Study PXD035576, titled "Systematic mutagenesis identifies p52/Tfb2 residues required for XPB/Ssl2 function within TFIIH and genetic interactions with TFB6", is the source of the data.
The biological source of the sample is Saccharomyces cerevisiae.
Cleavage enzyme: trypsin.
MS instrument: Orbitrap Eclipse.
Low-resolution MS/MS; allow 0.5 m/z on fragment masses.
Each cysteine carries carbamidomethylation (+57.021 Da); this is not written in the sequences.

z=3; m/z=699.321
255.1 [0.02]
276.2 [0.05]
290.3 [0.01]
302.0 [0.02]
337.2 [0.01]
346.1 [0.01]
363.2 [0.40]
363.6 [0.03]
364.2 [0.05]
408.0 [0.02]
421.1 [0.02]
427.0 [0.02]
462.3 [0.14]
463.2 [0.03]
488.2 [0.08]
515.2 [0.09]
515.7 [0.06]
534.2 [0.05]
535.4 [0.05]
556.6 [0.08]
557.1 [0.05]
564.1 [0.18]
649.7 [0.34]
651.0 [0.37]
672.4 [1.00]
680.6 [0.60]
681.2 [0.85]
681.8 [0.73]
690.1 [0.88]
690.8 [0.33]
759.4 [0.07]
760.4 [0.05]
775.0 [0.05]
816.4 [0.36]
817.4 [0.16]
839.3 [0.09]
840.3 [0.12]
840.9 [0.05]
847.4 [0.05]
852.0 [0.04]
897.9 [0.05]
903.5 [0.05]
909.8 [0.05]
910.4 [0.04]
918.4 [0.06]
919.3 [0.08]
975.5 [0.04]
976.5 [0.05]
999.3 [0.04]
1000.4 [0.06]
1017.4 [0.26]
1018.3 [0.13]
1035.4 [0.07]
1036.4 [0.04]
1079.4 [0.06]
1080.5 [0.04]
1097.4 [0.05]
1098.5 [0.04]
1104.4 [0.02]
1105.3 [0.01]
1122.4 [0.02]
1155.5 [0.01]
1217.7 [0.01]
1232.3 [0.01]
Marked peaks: 672.4 is y6-H2O, 690.1 is y6, 680.6 is y19³⁺, 1017.4 is b10, 1018.3 is b10 isotope, 515.2 is b5, 1000.4 is b10-NH3, 1079.4 is y10, 1080.5 is y10 isotope, 1104.4 is b11, 1105.3 is b11 isotope
Ranked matches:
* GATRETSNEASSTNSENVNK	65%
Precursor neutral mass: 2094.941 Da